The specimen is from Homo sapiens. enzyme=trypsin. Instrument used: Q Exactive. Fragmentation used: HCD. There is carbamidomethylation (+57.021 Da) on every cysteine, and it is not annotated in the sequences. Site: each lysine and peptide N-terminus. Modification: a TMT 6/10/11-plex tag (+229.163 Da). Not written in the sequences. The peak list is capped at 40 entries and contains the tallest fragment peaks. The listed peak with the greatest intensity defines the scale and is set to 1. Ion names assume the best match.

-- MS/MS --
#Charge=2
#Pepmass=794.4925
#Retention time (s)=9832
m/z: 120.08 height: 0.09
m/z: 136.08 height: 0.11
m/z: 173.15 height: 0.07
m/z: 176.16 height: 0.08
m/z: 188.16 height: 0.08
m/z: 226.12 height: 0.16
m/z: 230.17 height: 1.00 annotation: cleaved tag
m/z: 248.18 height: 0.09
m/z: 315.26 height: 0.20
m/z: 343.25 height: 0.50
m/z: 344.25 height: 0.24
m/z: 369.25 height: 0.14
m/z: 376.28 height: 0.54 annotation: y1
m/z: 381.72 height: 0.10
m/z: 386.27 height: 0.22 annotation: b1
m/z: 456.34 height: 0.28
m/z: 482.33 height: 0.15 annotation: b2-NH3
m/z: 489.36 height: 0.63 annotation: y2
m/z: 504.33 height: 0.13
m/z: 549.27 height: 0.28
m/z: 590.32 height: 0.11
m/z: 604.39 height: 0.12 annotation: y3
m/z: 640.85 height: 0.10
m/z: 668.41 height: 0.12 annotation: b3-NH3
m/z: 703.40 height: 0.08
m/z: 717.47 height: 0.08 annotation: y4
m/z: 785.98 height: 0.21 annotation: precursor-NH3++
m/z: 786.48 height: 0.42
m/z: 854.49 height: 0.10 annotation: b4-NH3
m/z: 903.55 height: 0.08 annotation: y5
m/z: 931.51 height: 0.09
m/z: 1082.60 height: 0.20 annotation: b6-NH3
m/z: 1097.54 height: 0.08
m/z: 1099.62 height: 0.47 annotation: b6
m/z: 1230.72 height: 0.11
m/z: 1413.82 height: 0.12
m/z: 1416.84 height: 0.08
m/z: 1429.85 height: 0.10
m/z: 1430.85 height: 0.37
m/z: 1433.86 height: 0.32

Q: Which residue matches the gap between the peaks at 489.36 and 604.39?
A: A difference of 115.03 is observed; it matches aspartate (D), residue mass 115.03.

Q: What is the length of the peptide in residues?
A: Residue count: 8.

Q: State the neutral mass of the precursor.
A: 1586.970 Da, i.e. (m/z − 1.00728) × 2.

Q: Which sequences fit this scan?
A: RLWWLDLK - 0.99